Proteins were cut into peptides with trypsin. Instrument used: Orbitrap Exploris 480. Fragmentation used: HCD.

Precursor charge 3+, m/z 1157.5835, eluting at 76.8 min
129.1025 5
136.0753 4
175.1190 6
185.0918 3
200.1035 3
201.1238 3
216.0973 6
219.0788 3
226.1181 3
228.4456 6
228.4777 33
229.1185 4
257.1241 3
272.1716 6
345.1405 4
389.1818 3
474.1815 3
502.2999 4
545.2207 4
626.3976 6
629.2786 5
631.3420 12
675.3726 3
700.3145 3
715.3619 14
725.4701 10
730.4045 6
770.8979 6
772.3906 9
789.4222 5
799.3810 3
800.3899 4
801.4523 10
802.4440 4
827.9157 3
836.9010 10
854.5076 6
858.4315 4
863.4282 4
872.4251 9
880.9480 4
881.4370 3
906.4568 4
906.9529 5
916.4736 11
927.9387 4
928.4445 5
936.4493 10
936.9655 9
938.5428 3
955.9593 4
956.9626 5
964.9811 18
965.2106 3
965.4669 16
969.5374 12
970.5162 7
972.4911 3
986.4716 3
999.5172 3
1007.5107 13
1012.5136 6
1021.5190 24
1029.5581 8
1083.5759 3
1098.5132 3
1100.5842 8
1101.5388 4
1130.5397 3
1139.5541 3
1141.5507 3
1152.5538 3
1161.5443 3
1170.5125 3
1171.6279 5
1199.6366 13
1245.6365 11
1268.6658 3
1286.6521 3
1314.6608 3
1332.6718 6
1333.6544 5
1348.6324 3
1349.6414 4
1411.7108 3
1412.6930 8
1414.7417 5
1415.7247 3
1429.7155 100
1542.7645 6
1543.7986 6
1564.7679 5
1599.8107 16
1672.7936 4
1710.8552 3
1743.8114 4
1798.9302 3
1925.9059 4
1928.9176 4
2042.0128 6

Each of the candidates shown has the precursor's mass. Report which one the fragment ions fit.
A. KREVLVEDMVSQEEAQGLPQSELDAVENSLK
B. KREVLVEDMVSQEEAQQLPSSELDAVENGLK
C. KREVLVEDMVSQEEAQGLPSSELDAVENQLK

Pick C, KREVLVEDMVSQEEAQGLPSSELDAVENQLK. Ion matches (b and y): 23 for A, 17 for B and 30 for C.

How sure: very high
Identified fragments: {"129.1025": "y1-H2O", "185.0918": "internal-PS", "200.1035": "internal-AQ", "201.1238": "internal-EV-CO", "216.0973": "internal-SQ", "229.1185": "internal-EV", "257.1241": "internal-AQG", "345.1405": "internal-SQE", "474.1815": "internal-SQEE", "502.2999": "y4", "626.3976": "b5", "629.2786": "internal-PSSELD", "631.3420": "y5", "715.3619": "y13^2+", "725.4701": "b6", "730.4045": "y6", "772.3906": "b13^2+", "801.4523": "y7", "827.9157": "b14-H2O^2+", "836.9010": "b14^2+", "854.5076": "b7", "863.4282": "b15-H2O^2+", "872.4251": "b15^2+", "916.4736": "y8", "927.9387": "b16-NH3^2+", "928.4445": "b16-NH3^2+ isotope", "936.4493": "b16^2+", "955.9593": "b17-H2O^2+", "964.9811": "b17^2+", "969.5374": "b8", "1012.5136": "y9-NH3", "1021.5190": "b18^2+", "1029.5581": "y9", "1100.5842": "b9", "1199.6366": "b10", "1245.6365": "y11", "1268.6658": "b11-H2O", "1286.6521": "b11", "1314.6608": "y12-H2O", "1332.6718": "y12", "1411.7108": "y13-H2O", "1412.6930": "y13-NH3", "1414.7417": "b12", "1429.7155": "y13", "1543.7986": "b13", "1599.8107": "y15", "1672.7936": "b14", "1710.8552": "y16-NH3", "1798.9302": "y17", "1928.9176": "b17", "2042.0128": "b18"}